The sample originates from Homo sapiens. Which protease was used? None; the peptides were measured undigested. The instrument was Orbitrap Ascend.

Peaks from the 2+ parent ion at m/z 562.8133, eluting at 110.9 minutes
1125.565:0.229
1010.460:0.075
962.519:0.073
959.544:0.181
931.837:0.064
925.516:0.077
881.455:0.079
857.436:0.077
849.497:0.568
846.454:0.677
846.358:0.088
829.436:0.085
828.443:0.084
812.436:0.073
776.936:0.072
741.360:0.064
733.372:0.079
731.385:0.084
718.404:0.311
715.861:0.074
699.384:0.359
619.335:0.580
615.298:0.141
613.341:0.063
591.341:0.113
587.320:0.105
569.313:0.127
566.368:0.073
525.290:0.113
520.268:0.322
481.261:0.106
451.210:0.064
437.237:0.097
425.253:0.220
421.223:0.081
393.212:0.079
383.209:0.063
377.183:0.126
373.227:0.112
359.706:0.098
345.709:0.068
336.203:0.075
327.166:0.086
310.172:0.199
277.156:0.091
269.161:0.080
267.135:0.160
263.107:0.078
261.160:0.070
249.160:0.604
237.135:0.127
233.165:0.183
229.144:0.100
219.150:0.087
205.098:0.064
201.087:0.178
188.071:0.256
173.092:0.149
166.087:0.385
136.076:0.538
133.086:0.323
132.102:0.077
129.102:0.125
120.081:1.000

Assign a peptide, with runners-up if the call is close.
KMLPTQFLF [high, 98%]

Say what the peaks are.
y1: 166.087
b3: 373.227
b6: 699.384
b7: 846.454
b8: 959.544
y2-H2O: 261.160
b7-H2O: 828.443
b7-NH3: 829.436
internal PTQ: 327.166
internal TQF: 377.183
internal PTQFL: 587.320
F immonium: 120.081

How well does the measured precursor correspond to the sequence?
The m/z should be 562.8123 in theory, so the error is +1.8 ppm.

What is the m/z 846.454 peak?
For m/z 846.454, the assignment is b7: the first 7 residues (KMLPTQF), charge 1+.